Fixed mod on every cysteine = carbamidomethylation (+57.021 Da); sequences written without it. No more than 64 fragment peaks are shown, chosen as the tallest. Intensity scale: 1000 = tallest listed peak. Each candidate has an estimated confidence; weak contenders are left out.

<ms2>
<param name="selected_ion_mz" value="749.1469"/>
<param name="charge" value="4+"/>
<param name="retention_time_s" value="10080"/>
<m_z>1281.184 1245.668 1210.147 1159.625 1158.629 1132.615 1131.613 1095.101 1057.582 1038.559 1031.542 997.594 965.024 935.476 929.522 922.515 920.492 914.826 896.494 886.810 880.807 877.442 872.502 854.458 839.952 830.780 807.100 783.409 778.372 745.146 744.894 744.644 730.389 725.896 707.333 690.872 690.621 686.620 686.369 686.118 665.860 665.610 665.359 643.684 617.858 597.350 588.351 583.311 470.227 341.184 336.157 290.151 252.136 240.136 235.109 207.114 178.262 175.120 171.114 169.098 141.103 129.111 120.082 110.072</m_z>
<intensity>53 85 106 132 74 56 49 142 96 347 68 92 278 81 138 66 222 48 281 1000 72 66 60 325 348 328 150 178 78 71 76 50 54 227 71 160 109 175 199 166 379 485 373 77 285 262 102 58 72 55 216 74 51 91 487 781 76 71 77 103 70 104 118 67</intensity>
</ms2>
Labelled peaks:
  175.12 y1
  597.35 y5
  922.52 y8
  617.86 y11(2+)
  725.90 y13(2+)
  783.41 y14(2+)
  839.95 y15(2+)
  896.49 y16(2+)
  965.02 y17(2+)
  643.68 y17(3+)
  1038.56 y18(2+)
  1095.10 y19(2+)
  1159.63 y20(2+)
  1210.15 y21(2+)
  807.10 y21(3+)
  1245.67 y22(2+)
  830.78 y22(3+)
  1281.18 y23(2+)
  854.46 y23(3+)
  886.81 y24(3+)
  665.36 y24(4+)
  920.49 y25(3+)
  690.62 y25(4+)
  235.11 b2
  336.16 b3
  207.11 a2
  744.64 precursor-H2O(4+)
  744.89 precursor-NH3(4+)
  141.10 internal PA-CO
  169.10 internal PA
  240.14 internal PAA
  341.18 internal TPAA
  470.23 internal PAATE
  583.31 internal PAATEI
  110.07 immonium H
  120.08 immonium F
  665.61 y24(4+) iso1
  665.86 y24(4+) iso2
  690.87 y25(4+) iso1
  745.15 precursor-NH3(4+) iso1
Top hit: SFTPAATEIFHLLDTDVGRPLDHVVSR (confidence 99%)
Chemical formula: C134H209N37O41
Intensity explained: 81%
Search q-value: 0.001
Source protein: Blue-light-activated histidine kinase (cheRf, Q2JZL7)
Position in protein: 764-790
Species: Rhizobium etli

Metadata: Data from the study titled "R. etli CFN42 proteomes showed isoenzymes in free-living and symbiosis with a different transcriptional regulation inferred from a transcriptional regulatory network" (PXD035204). The sample derives from Rhizobium etli CFN 42. Sample details: strain: CFN42; material: bacteroids from root nodules; setting: symbiosis with Phaseolus vulgaris; time: 18 days post-inoculation. The digest was prepared with trypsin. Measured on LTQ (HCD).